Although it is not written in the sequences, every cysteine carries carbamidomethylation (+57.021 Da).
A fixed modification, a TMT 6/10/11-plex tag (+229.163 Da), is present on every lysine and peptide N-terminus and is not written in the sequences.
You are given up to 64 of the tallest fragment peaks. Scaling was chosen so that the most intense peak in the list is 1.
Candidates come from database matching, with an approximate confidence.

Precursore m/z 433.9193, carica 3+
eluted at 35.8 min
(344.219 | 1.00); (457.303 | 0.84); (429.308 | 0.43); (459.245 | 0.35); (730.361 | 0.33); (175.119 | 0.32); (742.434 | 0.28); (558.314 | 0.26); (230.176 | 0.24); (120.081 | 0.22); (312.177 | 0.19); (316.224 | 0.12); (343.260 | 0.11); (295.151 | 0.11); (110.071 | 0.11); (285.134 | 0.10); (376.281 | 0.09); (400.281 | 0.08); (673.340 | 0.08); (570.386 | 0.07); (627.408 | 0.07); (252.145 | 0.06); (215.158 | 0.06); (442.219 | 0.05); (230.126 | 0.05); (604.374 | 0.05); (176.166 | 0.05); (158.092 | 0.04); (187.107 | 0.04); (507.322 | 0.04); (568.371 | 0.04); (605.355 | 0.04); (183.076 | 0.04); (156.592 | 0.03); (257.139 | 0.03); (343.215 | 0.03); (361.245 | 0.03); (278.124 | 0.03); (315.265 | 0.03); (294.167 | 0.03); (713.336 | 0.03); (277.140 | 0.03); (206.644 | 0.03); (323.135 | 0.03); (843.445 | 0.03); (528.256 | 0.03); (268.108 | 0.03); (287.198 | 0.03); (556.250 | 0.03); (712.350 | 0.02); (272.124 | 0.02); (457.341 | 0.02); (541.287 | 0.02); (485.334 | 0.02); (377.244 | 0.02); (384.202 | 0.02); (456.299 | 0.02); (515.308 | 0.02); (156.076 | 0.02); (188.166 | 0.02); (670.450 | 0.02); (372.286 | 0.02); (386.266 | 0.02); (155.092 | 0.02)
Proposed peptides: {"NILGDVFHR": "99%"}
Modifications: only the fixed ones; Formula: C56[13C]4H95N16[15N]O15; Calculated mass: 1298.7298 Da; Explained intensity: 42%; Bonds covered: 7 of 8; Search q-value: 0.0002; Measured neutral mass: 1298.736 Da; Order not shown by the fragments: N1-I2
Ion assignments: 110.071 H immonium; 120.081 F immonium; 156.592 y2 2+; 158.092 y1-NH3; 175.119 y1; 230.126 y3 2+; 257.139 int. FH-CO; 272.124 int. GDV; 285.134 int. FH; 294.167 y2-H2O; 295.151 y2-NH3; 312.177 y2; 384.202 int. VFH; 442.219 y3-NH3; 459.245 y3; 541.287 y4-NH3; 558.314 y4; 627.408 b4; 673.340 y5; 712.350 y6-H2O; 713.336 y6-NH3; 730.361 y6; 742.434 b5; 843.445 y7

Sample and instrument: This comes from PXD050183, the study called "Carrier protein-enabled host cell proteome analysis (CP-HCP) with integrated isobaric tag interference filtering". Sample species: Escherichia coli. Conditions of this sample: strain: DH5-alpha; material: cell lysate digest; medium: LB broth. Digestion of the proteins employed trypsin. Instrument and fragmentation method: Orbitrap Fusion, HCD.